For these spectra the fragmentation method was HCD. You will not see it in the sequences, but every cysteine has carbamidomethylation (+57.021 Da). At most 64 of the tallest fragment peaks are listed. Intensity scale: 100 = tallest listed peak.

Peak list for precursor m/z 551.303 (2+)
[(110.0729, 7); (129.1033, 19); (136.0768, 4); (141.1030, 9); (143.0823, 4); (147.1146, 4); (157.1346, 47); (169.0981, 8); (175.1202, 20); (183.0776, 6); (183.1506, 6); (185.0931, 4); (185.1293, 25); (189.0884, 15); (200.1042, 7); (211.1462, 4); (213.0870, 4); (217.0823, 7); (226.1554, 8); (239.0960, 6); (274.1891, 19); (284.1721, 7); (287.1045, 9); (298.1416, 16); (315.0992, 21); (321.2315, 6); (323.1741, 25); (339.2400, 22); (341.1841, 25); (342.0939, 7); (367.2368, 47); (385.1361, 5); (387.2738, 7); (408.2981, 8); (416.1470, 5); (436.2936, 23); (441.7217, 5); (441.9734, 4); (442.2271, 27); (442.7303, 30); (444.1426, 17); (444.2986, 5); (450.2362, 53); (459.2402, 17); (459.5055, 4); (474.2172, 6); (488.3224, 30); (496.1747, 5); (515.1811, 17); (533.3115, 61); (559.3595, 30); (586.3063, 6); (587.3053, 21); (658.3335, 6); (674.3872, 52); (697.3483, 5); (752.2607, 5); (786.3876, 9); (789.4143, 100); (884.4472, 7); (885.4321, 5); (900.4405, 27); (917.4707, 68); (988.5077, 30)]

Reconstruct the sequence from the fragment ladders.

Converting the precursor at m/z 551.303 (2+) to neutral mass gives 1100.591 Da.

Take water plus a proton (19.018) as the start and read the y series from the C-terminus:
y1 175.1202: +156.1024 = R
y2 274.1891: +99.0689 = V
y3 387.2738: +113.0847 = L/I
y4 488.3224: +101.0486 = T
y5 559.3595: +71.0371 = A
y6 674.3872: +115.0277 = D
y7 789.4143: +115.0271 = D
y8 917.4707: +128.0564 = Q
y9 988.5077: +71.0370 = A
Step from the last y ion to MH+: 113.09 = L/I

The matched peptide is LAQDDATIVR, calculated mass 1100.583 Da. The masses do not tell L from I, so that choice is not read from the ladders.

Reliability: 99%
Explained peaks: 157.1346 a2 | 175.1202 y1 | 185.1293 b2 | 200.1042 internal-AQ | 274.1891 y2 | 387.2738 y3 | 450.2362 y8-H2O++ | 459.2402 y8++ | 488.3224 y4 | 559.3595 y5 | 674.3872 y6 | 789.4143 y7 | 900.4405 y8-NH3 | 917.4707 y8 | 988.5077 y9